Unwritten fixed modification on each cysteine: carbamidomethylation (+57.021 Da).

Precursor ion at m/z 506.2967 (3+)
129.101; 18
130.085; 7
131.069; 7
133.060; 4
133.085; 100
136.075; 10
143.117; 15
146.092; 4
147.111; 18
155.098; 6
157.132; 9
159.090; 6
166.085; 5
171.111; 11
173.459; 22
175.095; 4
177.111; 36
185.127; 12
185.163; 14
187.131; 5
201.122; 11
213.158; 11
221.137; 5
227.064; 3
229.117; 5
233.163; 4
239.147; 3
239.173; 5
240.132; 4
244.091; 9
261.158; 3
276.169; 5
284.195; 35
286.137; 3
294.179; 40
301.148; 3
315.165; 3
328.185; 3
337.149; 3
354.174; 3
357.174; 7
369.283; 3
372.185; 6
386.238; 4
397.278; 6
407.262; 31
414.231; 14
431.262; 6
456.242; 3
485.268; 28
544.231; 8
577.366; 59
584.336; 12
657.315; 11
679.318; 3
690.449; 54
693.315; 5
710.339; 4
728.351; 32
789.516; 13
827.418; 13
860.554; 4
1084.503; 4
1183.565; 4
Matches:
* DQKN[Deamidated]GLAVLAVLFK (95%)
Modified residues: deamidation on N4 | Calculated monoisotopic mass: 1515.8661 Da | Precursor mass error: +1.4 ppm | Explained intensity: 51% | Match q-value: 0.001
Peak labels: y1-H2O (129.10); y1-NH3 (130.09); y1 (147.11); b2-NH3 (227.06); b2 (244.09); y2-H2O (276.17); int LAV (284.20); int N[Deamidated]GL (286.14); y2 (294.18); int KN[Deamidated]G (301.15); b3-H2O (354.17); int N[Deamidated]GLA (357.17); b3 (372.19); int LAVL (397.28); y3 (407.26); int KN[Deamidated]GL (414.23); int AVLF (431.26); b5 (544.23); y5 (577.37); b6 (657.32); y6 (690.45); b7-H2O (710.34); b7 (728.35); y7 (789.52); b8 (827.42); y8 (860.55)

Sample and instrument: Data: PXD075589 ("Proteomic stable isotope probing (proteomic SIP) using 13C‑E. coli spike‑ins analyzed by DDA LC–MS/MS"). Sample details: organism: mouse gut microbiome with Escherichia coli spike-in; material: feces peptides spiked with E. coli peptides; treatment: 13C-labeled E. coli peptide spike-in; dose: 50 atom% 13C. Enzymatic digestion was performed using trypsin. These are HCD spectra acquired on Orbitrap Fusion.